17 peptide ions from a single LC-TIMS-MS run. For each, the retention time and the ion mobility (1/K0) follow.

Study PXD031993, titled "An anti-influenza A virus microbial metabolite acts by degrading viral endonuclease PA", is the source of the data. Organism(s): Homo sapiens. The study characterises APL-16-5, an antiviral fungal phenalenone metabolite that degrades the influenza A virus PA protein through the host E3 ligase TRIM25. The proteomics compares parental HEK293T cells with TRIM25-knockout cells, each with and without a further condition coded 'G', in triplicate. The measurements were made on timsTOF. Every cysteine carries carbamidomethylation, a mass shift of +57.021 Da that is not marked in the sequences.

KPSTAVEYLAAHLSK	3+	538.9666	41.9	0.868
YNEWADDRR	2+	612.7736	11.2	0.908
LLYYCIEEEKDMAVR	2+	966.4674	48.7	1.194
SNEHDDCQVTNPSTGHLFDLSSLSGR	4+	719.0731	53.1	0.868
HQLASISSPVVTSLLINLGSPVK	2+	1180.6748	82.6	1.342
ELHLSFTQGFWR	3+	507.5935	66.6	0.830
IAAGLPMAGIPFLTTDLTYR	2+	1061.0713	88.8	1.234
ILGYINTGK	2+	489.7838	32.5	0.837
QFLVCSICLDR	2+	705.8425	59.7	1.008
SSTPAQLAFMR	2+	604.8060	45.7	0.916
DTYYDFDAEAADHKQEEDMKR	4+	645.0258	27.1	0.904
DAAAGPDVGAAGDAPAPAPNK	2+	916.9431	23.1	1.117
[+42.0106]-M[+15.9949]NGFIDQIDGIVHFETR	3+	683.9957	73.0	0.971
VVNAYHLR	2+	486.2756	14.0	0.861
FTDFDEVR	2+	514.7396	32.0	0.860
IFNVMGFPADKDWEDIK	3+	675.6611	72.0	0.888
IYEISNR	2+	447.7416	17.5	0.811